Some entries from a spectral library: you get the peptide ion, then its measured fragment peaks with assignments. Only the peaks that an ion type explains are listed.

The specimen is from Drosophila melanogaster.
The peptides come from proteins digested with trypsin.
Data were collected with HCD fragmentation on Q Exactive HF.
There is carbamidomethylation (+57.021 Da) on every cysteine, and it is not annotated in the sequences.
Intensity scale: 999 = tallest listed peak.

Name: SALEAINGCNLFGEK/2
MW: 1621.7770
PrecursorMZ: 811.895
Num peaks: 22
120.081 383 F immonium
129.102 269 y1-H2O
130.086 147 y1-NH3
131.081 129 a2
147.113 327 y1
159.076 319 b2
272.160 363 b3
314.170 388 internal-ALE
333.177 477 y3
383.192 261 b4-H2O
401.205 133 b4
454.230 230 b5-H2O
472.239 523 b5
480.243 477 y4
707.375 137 y6
867.399 114 y7
924.426 671 y8
1021.443 316 y9-NH3
1038.466 999 y9
1151.569 619 y10
1222.576 462 y11
1351.645 267 y12
Assignment confidence: 0.99

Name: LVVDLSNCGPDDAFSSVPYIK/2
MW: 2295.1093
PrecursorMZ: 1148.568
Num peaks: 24
185.165 180 a2
201.125 23 internal-LS
213.160 238 b2
233.128 33 internal-PY-CO
260.197 111 y2
261.123 172 internal-PY
314.173 39 internal-VVD
316.152 22 internal-DLS
328.187 43 internal-VDL
374.206 125 internal-PYI
423.262 28 y3
427.256 101 b4
520.313 999 y4
609.360 36 b6-H2O
619.384 43 y5
706.414 51 y6
793.447 130 y7
940.516 49 y8
1011.553 85 y9
1126.568 39 y10
1338.657 134 y12
1395.675 208 y13
1555.705 55 y14
1756.775 118 y16
Assignment confidence: 0.99